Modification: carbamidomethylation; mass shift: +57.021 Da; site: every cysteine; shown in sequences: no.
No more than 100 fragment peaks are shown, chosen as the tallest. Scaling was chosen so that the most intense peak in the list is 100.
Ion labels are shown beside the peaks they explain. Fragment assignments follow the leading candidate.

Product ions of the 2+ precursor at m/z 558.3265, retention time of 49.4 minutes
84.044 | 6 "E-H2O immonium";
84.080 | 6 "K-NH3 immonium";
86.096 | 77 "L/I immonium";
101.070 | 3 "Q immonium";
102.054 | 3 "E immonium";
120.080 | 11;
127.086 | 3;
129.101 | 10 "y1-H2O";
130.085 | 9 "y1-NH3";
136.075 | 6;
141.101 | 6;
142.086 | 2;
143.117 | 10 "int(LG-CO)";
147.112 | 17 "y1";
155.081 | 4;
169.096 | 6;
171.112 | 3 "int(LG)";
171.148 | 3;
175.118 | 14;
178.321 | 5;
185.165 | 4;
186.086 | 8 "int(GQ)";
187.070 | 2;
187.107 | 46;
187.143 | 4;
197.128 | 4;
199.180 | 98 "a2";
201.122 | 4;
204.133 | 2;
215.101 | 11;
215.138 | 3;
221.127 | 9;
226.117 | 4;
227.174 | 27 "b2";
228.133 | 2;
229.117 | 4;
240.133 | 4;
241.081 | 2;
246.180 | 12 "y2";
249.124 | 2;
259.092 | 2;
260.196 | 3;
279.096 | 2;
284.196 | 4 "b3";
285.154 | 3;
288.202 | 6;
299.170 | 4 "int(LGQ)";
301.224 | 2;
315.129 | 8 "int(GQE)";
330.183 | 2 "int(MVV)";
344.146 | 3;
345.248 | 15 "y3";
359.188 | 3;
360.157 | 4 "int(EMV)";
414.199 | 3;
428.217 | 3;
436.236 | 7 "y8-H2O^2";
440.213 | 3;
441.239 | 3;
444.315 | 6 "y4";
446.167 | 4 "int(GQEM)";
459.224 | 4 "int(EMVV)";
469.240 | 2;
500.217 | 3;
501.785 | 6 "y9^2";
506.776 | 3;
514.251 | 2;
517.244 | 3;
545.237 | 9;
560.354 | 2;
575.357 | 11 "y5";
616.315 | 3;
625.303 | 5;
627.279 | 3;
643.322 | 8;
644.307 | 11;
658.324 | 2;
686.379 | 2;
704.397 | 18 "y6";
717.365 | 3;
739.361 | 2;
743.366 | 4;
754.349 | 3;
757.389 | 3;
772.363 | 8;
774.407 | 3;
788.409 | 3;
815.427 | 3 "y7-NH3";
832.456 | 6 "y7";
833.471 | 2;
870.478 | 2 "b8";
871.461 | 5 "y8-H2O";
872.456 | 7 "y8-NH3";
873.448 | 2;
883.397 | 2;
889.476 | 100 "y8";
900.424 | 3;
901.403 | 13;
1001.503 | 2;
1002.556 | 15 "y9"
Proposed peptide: LLGQEMVVVK
Match probability: 99%
Mods: none
Molecular formula: C50H90N12O14S
Calculated mass: 1114.6420 Da
Bond coverage: 9 of 9
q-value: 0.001
Protein's organism: Methanococcus maripaludis
Observed mass: 1114.638 Da

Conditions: Taxon: Methanococcus maripaludis. Digestion enzyme: trypsin. Instrument | Orbitrap Fusion Lumos.